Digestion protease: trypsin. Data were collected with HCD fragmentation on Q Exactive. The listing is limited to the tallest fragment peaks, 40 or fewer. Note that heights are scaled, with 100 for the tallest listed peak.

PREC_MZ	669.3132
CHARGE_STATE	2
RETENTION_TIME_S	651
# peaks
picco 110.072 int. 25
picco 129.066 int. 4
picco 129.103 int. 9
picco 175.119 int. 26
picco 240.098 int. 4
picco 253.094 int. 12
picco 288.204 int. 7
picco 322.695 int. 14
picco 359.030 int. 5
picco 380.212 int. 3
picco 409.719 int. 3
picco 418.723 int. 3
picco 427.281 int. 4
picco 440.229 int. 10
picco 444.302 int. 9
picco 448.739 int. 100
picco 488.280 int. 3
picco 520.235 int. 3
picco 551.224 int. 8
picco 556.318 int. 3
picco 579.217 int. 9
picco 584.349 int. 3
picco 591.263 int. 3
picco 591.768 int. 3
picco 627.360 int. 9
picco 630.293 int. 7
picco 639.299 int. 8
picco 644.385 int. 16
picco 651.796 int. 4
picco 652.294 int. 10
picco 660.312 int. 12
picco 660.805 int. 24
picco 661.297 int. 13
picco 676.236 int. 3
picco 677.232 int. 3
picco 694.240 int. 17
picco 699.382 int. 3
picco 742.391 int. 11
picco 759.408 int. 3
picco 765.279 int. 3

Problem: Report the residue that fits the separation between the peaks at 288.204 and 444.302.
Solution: A residue mass of 156.101, that of arginine (R), matches the observed gap of 156.098.

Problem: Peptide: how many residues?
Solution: It contains 11 residues.

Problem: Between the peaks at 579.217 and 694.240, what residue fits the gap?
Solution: The match is aspartate (D): gap 115.023, residue mass 115.027.

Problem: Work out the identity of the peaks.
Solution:
  110.072 immonium H
  175.119 y1
  240.098 b2
  253.094 int(DH)
  288.204 y2
  322.695 y5²⁺
  380.212 y6²⁺
  427.281 y3-NH3
  440.229 y7-NH3²⁺
  444.302 y3
  448.739 y7²⁺
  551.224 a5
  556.318 y4-NH3
  579.217 b5
  627.360 y5-NH3
  644.385 y5
  660.312 p-H2O²⁺
  660.805 p-NH3²⁺
  676.236 b6-H2O
  694.240 b6
  742.391 y6-NH3
  759.408 y6
  765.279 b7

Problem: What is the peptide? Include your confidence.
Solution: [Gln->pyro-Glu]-QQSDHDAERLR
Match probability: 99%
Lower-ranked matches: -

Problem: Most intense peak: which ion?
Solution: The signal at m/z 448.739 corresponds to y7²⁺, namely the last 7 residues (HDAERLR), charge 2+.

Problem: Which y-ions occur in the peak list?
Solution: y1, y2, y3, y5, y6 and y7.

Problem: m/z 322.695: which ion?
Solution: The m/z 322.695 peak is y5²⁺, meaning the last 5 residues (AERLR), charge 2+.